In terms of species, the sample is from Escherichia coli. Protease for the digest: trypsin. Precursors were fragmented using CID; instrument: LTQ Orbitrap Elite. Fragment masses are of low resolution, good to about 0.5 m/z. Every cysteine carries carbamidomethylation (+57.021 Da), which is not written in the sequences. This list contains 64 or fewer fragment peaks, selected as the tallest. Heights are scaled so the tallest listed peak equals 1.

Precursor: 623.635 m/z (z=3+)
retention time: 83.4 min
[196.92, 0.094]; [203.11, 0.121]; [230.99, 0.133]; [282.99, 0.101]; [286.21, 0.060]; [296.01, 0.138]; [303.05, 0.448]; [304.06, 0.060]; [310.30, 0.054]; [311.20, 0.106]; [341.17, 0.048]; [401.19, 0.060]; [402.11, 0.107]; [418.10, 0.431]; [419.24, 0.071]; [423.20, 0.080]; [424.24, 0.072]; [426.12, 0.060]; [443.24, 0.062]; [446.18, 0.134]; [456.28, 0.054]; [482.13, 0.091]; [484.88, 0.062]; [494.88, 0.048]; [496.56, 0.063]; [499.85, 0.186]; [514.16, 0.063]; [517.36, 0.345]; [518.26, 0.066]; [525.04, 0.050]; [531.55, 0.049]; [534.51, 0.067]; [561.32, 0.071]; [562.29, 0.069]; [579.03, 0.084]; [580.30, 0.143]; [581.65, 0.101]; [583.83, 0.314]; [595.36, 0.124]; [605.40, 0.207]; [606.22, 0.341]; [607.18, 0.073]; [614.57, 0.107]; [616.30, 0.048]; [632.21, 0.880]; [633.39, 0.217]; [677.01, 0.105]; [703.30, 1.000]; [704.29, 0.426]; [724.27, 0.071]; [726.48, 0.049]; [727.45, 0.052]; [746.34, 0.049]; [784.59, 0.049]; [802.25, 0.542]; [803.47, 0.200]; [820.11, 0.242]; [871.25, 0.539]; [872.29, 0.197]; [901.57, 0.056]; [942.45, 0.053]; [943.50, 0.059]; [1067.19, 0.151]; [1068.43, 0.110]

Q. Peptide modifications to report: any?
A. None.

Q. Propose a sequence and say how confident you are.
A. {"FYDKEGMPVVADVDQR": "99%"}

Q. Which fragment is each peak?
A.
282.99 a2
303.05 y2
402.11 y7^2+
418.10 y3
419.24 y3 13C
426.12 b3
482.13 y13^3+
499.85 y9^2+
517.36 y4
518.26 y4 13C
583.83 b10^2+
632.21 y5
633.39 y5 13C
677.01 b12^2+
703.30 y6
704.29 y6 13C
726.48 b13^2+
802.25 y7
871.25 b7
872.29 b7 13C

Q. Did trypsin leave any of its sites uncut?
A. Yes, 1; the enzyme did not cut after K4.